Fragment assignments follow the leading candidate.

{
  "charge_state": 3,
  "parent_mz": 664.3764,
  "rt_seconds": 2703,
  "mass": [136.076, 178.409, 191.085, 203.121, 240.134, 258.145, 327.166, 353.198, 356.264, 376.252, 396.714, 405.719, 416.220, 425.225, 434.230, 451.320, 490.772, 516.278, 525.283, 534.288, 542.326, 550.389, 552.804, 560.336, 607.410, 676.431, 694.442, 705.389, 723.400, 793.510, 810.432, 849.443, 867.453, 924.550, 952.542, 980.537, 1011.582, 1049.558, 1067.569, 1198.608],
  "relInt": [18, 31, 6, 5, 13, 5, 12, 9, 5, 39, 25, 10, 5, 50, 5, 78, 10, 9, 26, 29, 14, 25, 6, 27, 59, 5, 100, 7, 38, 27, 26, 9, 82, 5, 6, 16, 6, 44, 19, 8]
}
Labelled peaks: 694.442 -> y4, 867.453 -> b6, 451.320 -> y1, 607.410 -> y3, 1049.558 -> b8-H2O, 376.252 -> b1, 723.400 -> b4, 793.510 -> y5, 560.336 -> b3, 810.432 -> b5, 550.389 -> y2, 1067.569 -> b8, 136.076 -> imm(Y), 980.537 -> b7, 542.326 -> b3-H2O, 240.134 -> int. SGL-H2O, 849.443 -> b6-H2O, 1198.608 -> b9, 705.389 -> b4-H2O, 1011.582 -> y7, 952.542 -> a7, 676.431 -> y4-H2O, 924.550 -> y6, 258.145 -> int. SGL
Proposed peptide: [+304.2071]-APSYSGLSMVSGVK[+304.2071] 0.99
Modifications: a TMTpro tag on the N-terminus and a TMTpro tag on K14 | Molecular formula: C76[13C]14H149N17[15N]4O26S | Theoretical neutral mass: 1990.1054 Da | Mass error: +1.0 ppm | Intensity explained: 73% | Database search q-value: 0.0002 | Precursor neutral mass: 1990.107 Da | Residues the ladder does not order: P2-S3

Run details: Taxonomy: Homo sapiens. Proteins were digested with trypsin. Which instrument and fragmentation? Orbitrap Fusion Lumos and HCD.